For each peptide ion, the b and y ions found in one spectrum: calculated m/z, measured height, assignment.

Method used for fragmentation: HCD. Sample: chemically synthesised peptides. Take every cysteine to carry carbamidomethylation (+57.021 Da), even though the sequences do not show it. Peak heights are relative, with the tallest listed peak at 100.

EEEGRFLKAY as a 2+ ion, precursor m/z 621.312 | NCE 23
m=182.081;h=7(y1) m=253.118;h=23(y2) m=259.092;h=6(b2)
m=381.213;h=11(y3) m=388.135;h=2(b3) m=427.748;h=3(y7²⁺)
m=492.269;h=11(y8²⁺) m=494.297;h=1(y4) m=495.256;h=18(b8²⁺)
m=530.775;h=100(b9²⁺) m=556.790;h=9(y9²⁺) m=601.258;h=2(b5)
m=641.366;h=2(y5) m=748.326;h=3(b6) m=854.488;h=6(y7)
m=861.410;h=22(b7) m=983.531;h=7(y8) m=989.505;h=22(b8)
m=1060.542;h=2(b9) m=1112.573;h=1(y9)

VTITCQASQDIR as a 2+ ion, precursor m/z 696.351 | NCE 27
m=175.119;h=11(y1) m=201.123;h=27(b2) m=288.203;h=36(y2)
m=314.207;h=3(b3) m=403.230;h=12(y3) m=415.255;h=15(b4)
m=489.227;h=19(y8²⁺) m=531.289;h=7(y4) m=539.751;h=29(y9²⁺)
m=596.293;h=26(y10²⁺) m=618.321;h=36(y5) m=646.817;h=11(y11²⁺)
m=689.358;h=42(y6) m=774.381;h=4(b7) m=817.416;h=43(y7)
m=977.447;h=66(y8) m=1078.495;h=100(y9) m=1104.499;h=4(b10)
m=1191.579;h=27(y10) m=1217.583;h=2(b11) m=1292.626;h=4(y11)

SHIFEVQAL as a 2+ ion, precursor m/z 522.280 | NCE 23
m=132.102;h=43(y1) m=203.139;h=72(y2) m=225.098;h=4(b2)
m=243.129;h=5(b4²⁺) m=331.198;h=10(y3) m=338.182;h=11(b3)
m=357.184;h=23(b6²⁺) m=421.214;h=54(b7²⁺) m=456.732;h=38(b8²⁺)
m=485.251;h=17(b4) m=614.293;h=41(b5) m=713.362;h=63(b6)
m=841.420;h=100(b7) m=912.457;h=52(b8)

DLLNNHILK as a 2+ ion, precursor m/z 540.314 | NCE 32
m=147.113;h=43(y1) m=229.118;h=81(b2) m=260.197;h=33(y2)
m=342.202;h=5(b3) m=354.177;h=2(b6²⁺) m=369.716;h=7(y6²⁺)
m=373.281;h=16(y3) m=426.259;h=81(y7²⁺) m=482.801;h=26(y8²⁺)
m=510.340;h=16(y4) m=570.288;h=3(b5) m=624.383;h=26(y5)
m=707.347;h=22(b6) m=738.426;h=100(y6) m=820.431;h=24(b7)
m=851.510;h=91(y7) m=933.515;h=14(b8) m=964.594;h=4(y8)

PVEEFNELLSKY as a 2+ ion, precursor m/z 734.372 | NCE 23
m=182.081;h=6(y1) m=197.128;h=71(b2) m=310.176;h=27(y2)
m=326.171;h=28(b3) m=397.208;h=50(y3) m=455.214;h=26(b4)
m=510.292;h=24(y4) m=602.282;h=13(b5) m=623.376;h=14(y5)
m=636.311;h=4(y10²⁺) m=643.835;h=30(b11²⁺) m=685.846;h=3(y11²⁺)
m=716.325;h=6(b6) m=752.419;h=6(y6) m=845.368;h=15(b7)
m=866.462;h=16(y7) m=958.452;h=25(b8) m=1013.530;h=28(y8)
m=1071.536;h=39(b9) m=1142.573;h=30(y9) m=1158.568;h=30(b10)
m=1271.615;h=100(y10) m=1286.663;h=4(b11) m=1370.684;h=13(y11)

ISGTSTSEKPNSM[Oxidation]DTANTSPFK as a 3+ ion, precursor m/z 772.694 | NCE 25
m=147.113;h=3(y1) m=201.123;h=78(b2) m=258.145;h=11(b3)
m=294.181;h=2(y2) m=359.193;h=28(b4) m=391.234;h=27(y3)
m=446.225;h=6(b5) m=478.266;h=9(y4) m=547.272;h=4(b6)
m=564.255;h=3(y10²⁺) m=579.314;h=5(y5) m=607.772;h=4(y11²⁺)
m=634.304;h=3(b7) m=668.806;h=2(b13²⁺) m=693.357;h=12(y6)
m=713.319;h=25(y13²⁺) m=726.320;h=4(b14²⁺) m=763.347;h=4(b8)
m=764.394;h=15(y7) m=776.843;h=3(b15²⁺) m=777.367;h=24(y14²⁺)
m=841.888;h=17(y15²⁺) m=865.441;h=15(y8) m=885.404;h=57(y16²⁺)
m=891.442;h=3(b9) m=935.928;h=59(y17²⁺) m=979.444;h=96(y18²⁺)
m=980.468;h=53(y9) m=1029.968;h=19(y19²⁺) m=1058.479;h=100(y20²⁺)
m=1101.995;h=88(y21²⁺) m=1127.504;h=2(y10) m=1214.536;h=3(y11)
m=1425.631;h=19(y13)

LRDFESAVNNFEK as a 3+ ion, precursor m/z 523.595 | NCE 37
m=147.113;h=22(y1) m=270.192;h=10(b2) m=276.155;h=21(y2)
m=331.169;h=5(b5²⁺) m=374.685;h=2(b6²⁺) m=385.219;h=42(b3)
m=423.224;h=29(y3) m=532.288;h=47(b4) m=537.267;h=32(y4)
m=651.310;h=100(y5) m=661.330;h=60(b5) m=748.362;h=59(b6)
m=750.378;h=63(y6) m=819.400;h=78(b7) m=821.415;h=18(y7)
m=908.447;h=14(y8) m=918.468;h=7(b8)

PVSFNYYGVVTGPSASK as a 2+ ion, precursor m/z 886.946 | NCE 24
m=147.113;h=11(y1) m=197.128;h=46(b2) m=234.145;h=14(y2)
m=284.160;h=40(b3) m=305.182;h=7(y3) m=489.267;h=16(y5)
m=545.272;h=26(b5) m=546.288;h=50(y6) m=647.336;h=60(y7)
m=708.335;h=29(b6) m=746.404;h=60(y8) m=788.886;h=8(y15²⁺)
m=845.473;h=19(y9) m=871.398;h=22(b7) m=902.494;h=100(y10)
m=1027.488;h=17(b9) m=1065.557;h=91(y11) m=1126.557;h=23(b10)
m=1227.604;h=9(b11) m=1228.621;h=43(y12) m=1342.664;h=44(y13)
m=1489.732;h=19(y14) m=1576.764;h=54(y15)

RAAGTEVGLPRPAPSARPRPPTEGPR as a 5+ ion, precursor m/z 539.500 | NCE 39
m=175.119;h=57(y1) m=228.146;h=4(b2) m=272.172;h=10(y2)
m=299.183;h=6(b3) m=328.672;h=9(y6²⁺) m=329.193;h=85(y3)
m=356.204;h=15(b4) m=371.696;h=6(b8²⁺) m=377.198;h=27(y7²⁺)
m=411.899;h=6(y11³⁺) m=457.252;h=32(b5) m=458.236;h=40(y4)
m=473.260;h=11(y13³⁺) m=503.775;h=62(y9²⁺) m=511.283;h=3(b16³⁺)
m=529.290;h=48(y15³⁺) m=554.815;h=6(b11²⁺) m=559.283;h=33(y5)
m=563.317;h=17(b17³⁺) m=581.324;h=9(y16³⁺) m=586.294;h=100(b6)
m=595.667;h=6(b18³⁺) m=617.344;h=16(y11²⁺) m=638.860;h=15(b13²⁺)
m=647.701;h=6(b19³⁺) m=656.336;h=26(y6) m=670.377;h=20(y19³⁺)
m=685.363;h=6(b7) m=703.399;h=13(y20³⁺) m=709.387;h=10(y13²⁺)
m=742.384;h=48(b8) m=746.414;h=6(y21³⁺) m=753.389;h=27(y7)
m=793.432;h=22(y15²⁺) m=799.103;h=7(y23³⁺) m=855.468;h=8(b9)

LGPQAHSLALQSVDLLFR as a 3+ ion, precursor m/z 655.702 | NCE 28
m=171.113;h=6(b2) m=175.119;h=7(y1) m=268.166;h=1(b3)
m=322.187;h=17(y2) m=346.180;h=2(b7²⁺) m=381.729;h=1(y6²⁺)
m=396.224;h=3(b4) m=402.722;h=6(b8²⁺) m=425.245;h=3(y7²⁺)
m=435.271;h=21(y3) m=438.240;h=40(b9²⁺) m=467.261;h=2(b5)
m=489.274;h=8(y8²⁺) m=494.782;h=21(b10²⁺) m=545.816;h=5(y9²⁺)
m=548.355;h=23(y4) m=558.812;h=31(b11²⁺) m=581.335;h=1(y10²⁺)
m=602.328;h=16(b12²⁺) m=604.320;h=6(b6) m=637.877;h=1(y11²⁺)
m=651.862;h=2(b13²⁺) m=663.382;h=84(y5) m=691.352;h=5(b7)
m=709.375;h=10(b14²⁺) m=749.922;h=2(y13²⁺) m=762.451;h=33(y6)
m=765.917;h=2(b15²⁺) m=785.441;h=2(y14²⁺) m=804.436;h=10(b8)
m=849.470;h=100(y15²⁺) m=849.483;h=100(y7) m=875.473;h=50(b9)
m=897.997;h=8(y16²⁺) m=926.507;h=10(y17²⁺) m=977.541;h=29(y8)
m=988.557;h=32(b10) m=1090.625;h=5(y9) m=1116.616;h=5(b11)
m=1161.663;h=3(y10) m=1203.648;h=2(b12) m=1274.747;h=1(y11)

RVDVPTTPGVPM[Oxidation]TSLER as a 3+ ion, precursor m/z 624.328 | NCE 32
m=175.119;h=9(y1) m=256.177;h=1(b2) m=284.166;h=1(b5²⁺)
m=304.162;h=1(y2) m=334.690;h=1(b6²⁺) m=371.204;h=18(b3)
m=385.214;h=1(b7²⁺) m=417.246;h=1(y3) m=425.210;h=100(y7²⁺)
m=462.251;h=4(b9²⁺) m=470.272;h=32(b4) m=474.745;h=2(y8²⁺)
m=504.278;h=6(y4) m=511.785;h=1(b10²⁺) m=551.782;h=26(y10²⁺)
m=567.325;h=1(b5) m=602.306;h=1(y11²⁺) m=605.325;h=18(y5)
m=668.373;h=12(b6) m=701.356;h=1(y13²⁺) m=752.361;h=11(y6)
m=769.420;h=50(b7) m=849.413;h=85(y7) m=923.495;h=38(b9)
m=948.482;h=2(y8) m=1005.503;h=4(y9) m=1022.563;h=21(b10)
m=1102.556;h=10(y10) m=1203.604;h=1(y11)

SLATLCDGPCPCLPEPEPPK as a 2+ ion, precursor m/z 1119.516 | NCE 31
m=147.113;h=3(y1) m=201.123;h=19(b2) m=244.166;h=14(y2)
m=272.160;h=12(b3) m=341.218;h=100(y3) m=373.208;h=18(b4)
m=486.292;h=5(b5) m=567.314;h=35(y5) m=646.323;h=2(b6)
m=662.307;h=1(y11²⁺) m=696.356;h=3(y6) m=710.834;h=3(y12²⁺)
m=739.344;h=1(y13²⁺) m=761.350;h=2(b7) m=793.409;h=58(y7)
m=818.371;h=2(b8) m=876.873;h=2(y15²⁺) m=906.493;h=9(y8)
m=1066.524;h=2(y9) m=1075.455;h=2(b10) m=1163.577;h=46(y10)
m=1323.607;h=4(y11) m=1420.660;h=20(y12) m=1445.622;h=2(b13)
m=1477.681;h=26(y13) m=1592.708;h=13(y14) m=1752.739;h=11(y15)
m=1865.823;h=2(y16)

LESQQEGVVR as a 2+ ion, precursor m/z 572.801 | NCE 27
m=175.119;h=12(y1) m=243.134;h=60(b2) m=274.187;h=11(y2)
m=430.277;h=22(y4) m=451.738;h=30(y8²⁺) m=559.320;h=20(y5)
m=586.283;h=9(b5) m=687.378;h=31(y6) m=715.326;h=10(b6)
m=815.437;h=10(y7) m=902.469;h=100(y8) m=1031.512;h=13(y9)